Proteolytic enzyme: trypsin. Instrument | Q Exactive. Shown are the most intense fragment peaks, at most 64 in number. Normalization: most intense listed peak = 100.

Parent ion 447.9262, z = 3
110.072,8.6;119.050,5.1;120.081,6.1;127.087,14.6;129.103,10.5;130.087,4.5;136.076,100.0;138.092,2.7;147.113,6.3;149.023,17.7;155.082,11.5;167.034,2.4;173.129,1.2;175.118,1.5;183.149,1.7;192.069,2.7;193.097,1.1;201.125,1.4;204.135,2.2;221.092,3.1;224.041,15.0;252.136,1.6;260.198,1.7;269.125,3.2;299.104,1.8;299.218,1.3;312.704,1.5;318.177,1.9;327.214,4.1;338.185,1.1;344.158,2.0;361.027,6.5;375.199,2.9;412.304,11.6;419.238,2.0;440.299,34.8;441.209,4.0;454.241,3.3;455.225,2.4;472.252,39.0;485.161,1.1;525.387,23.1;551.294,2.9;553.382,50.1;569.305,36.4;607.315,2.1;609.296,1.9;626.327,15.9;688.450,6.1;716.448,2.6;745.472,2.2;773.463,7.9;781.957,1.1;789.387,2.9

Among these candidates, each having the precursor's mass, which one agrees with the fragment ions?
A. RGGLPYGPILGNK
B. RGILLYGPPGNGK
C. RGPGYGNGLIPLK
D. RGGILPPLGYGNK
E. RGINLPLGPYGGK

The answer is RGILLYGPPGNGK, option B. Matches (b and y ions) = 2 for A, 13 for B, 2 for C, 2 for D and 3 for E.

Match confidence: 99%
Labelled peaks: y1 147.113; y2 204.135; y3 318.177; y4 375.199; y5 472.252; y6 569.305; y7 626.327; y8 789.387; b3 327.214; b4 440.299; b5 553.382; b6 716.448; b7 773.463; y1-H2O 129.103; y1-NH3 130.087; y5-NH3 455.225; y7-NH3 609.296; a3 299.218; a4 412.304; a5 525.387; a6 688.450; a7 745.472; internal GP-CO 127.087; internal GP 155.082; internal YG-CO 193.097; internal YG 221.092; internal GPP 252.136; internal PGN 269.125; immonium Y 136.076